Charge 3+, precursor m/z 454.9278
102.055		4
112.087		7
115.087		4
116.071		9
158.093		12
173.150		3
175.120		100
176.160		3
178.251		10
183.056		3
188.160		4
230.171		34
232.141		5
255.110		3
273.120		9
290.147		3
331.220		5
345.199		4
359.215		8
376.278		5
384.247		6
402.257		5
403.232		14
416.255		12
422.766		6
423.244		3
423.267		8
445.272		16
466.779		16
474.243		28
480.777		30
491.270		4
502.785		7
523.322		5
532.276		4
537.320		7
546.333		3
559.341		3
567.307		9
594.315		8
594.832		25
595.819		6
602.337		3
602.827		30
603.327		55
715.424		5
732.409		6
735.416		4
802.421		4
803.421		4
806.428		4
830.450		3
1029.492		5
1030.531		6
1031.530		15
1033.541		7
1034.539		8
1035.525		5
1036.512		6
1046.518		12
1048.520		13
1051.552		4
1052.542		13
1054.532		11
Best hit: (tmt)-EDK(tmt)ELDR - 99%
Mods: a TMT 6/10/11-plex tag on the N-terminus and a TMT 6/10/11-plex tag on K3 | Precursor error: +4.3 ppm | Explained intensity: 49% | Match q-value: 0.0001 | Protein match: DUF1015 domain-containing protein (Dhaf_4577, B8FWT0) | Position in protein: 127-133 | Neutral mass: 1361.762 Da
Peak identities: y1 at 175.120, y2 at 290.147, y3 at 403.232, y4 at 532.276, y5++ at 445.272, y6++ at 502.785, b1 at 359.215, b2 at 474.243, b3++ at 416.255, b4++ at 480.777, b5++ at 537.320, b6++ at 594.832, y1-NH3 at 158.093, y2-NH3 at 273.120, a1 at 331.220, int DK(tmt)E at 602.337, int DK(tmt)EL at 715.424, Imm-E at 102.055, Imm-R-NH3 at 112.087, tag ion at 230.171

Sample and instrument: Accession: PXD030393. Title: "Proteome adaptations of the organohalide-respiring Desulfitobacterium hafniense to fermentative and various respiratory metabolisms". The sample material stems from Desulfitobacterium hafniense DCB-2. Sample conditions: strain: DCB-2; material: cells; extract: OFF-Gel peptide fraction; fraction: 01. The proteins had been digested by trypsin. Spectra were recorded on Orbitrap Fusion Lumos using HCD fragmentation.